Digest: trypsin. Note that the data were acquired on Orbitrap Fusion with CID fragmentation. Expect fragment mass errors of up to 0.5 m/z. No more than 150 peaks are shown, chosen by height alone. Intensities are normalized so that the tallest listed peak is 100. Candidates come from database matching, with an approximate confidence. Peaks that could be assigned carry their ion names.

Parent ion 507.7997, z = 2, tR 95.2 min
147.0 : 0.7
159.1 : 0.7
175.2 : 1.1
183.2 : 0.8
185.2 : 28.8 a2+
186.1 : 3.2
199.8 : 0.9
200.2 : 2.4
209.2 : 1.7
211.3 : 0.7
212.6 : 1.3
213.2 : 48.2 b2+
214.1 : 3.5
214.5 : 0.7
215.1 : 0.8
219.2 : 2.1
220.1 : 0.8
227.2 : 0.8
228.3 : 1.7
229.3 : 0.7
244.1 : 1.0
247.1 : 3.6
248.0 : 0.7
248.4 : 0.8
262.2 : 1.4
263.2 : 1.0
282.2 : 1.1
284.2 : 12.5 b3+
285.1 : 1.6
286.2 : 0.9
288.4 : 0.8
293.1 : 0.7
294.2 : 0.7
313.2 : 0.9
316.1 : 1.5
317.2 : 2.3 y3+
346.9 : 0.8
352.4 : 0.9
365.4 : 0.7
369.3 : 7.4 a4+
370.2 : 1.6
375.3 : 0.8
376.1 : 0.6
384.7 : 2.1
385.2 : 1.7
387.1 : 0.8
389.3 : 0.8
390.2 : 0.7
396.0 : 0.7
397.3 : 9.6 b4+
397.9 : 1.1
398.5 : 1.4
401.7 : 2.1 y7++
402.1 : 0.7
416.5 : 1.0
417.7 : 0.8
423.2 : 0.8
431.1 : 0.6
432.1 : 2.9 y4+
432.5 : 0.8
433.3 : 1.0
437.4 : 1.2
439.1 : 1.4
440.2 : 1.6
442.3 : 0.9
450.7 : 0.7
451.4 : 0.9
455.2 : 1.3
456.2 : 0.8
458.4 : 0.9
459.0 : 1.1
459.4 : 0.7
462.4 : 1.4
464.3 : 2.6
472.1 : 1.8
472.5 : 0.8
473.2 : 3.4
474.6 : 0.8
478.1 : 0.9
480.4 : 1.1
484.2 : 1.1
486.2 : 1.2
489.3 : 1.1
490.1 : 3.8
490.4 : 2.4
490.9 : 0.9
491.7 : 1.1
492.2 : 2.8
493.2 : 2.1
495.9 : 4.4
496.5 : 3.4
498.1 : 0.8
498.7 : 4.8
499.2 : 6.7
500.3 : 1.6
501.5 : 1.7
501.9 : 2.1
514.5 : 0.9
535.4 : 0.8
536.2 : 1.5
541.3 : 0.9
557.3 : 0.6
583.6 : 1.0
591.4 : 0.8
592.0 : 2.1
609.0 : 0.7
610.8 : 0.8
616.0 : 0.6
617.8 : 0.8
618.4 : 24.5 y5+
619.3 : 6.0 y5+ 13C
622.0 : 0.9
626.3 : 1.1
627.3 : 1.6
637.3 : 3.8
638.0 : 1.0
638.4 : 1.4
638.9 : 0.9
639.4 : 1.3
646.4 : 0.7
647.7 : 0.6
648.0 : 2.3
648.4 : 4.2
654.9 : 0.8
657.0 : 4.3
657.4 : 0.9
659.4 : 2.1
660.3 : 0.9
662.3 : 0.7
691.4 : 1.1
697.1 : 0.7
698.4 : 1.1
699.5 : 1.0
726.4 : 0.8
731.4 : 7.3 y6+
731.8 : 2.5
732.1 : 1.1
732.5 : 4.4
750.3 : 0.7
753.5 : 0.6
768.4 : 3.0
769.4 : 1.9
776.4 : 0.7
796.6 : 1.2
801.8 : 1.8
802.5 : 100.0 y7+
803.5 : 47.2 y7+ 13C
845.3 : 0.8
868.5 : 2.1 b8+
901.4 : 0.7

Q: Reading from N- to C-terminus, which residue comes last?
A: That is lysine (K).

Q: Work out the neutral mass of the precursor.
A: Multiplying (m/z − 1.00728) by 2 gives a neutral mass of 1013.585 Da.

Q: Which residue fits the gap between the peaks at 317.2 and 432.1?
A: Gap: 114.9 | Match: aspartate (D) | Residue mass: 115.0

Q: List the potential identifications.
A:
1. LVALWDGLK, 99%